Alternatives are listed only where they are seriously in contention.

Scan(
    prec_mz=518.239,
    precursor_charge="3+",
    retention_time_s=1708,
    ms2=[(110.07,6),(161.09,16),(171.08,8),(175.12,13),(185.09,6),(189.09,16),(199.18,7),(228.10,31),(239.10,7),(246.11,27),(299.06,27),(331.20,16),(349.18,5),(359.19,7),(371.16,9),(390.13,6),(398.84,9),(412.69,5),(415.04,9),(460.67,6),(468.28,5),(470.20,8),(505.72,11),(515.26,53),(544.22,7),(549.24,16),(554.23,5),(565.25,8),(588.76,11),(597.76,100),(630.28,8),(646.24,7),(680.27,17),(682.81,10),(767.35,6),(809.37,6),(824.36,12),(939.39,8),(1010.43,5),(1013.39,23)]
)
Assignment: TSGLPSAN(deam)GHDPQDR [0.99]
Mods: deamidation on N8
Intensity explained: 73%
Organism: Homo sapiens
Residues whose order the peaks leave open: T1-S2, P12-D14
Annotation: 110.07: Imm-H, 161.09: a2+, 171.08: b2-H2O+, 175.12: y1+, 185.09: internal-PS, 189.09: b2+, 228.10: b3-H2O+, 246.11: b3+, 331.20: a4+, 359.19: b4+, 371.16: internal-PSAN(deam), 412.69: y7++, 470.20: y8++, 505.72: y9++, 515.26: y4+, 549.24: y10++, 588.76: y11-H2O++, 597.76: y11++, 630.28: y5+, 682.81: y13++, 767.35: y6+, 824.36: y7+, 939.39: y8+, 1010.43: y9+

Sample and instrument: The sample material stems from Homo sapiens. Peptides were fragmented with HCD.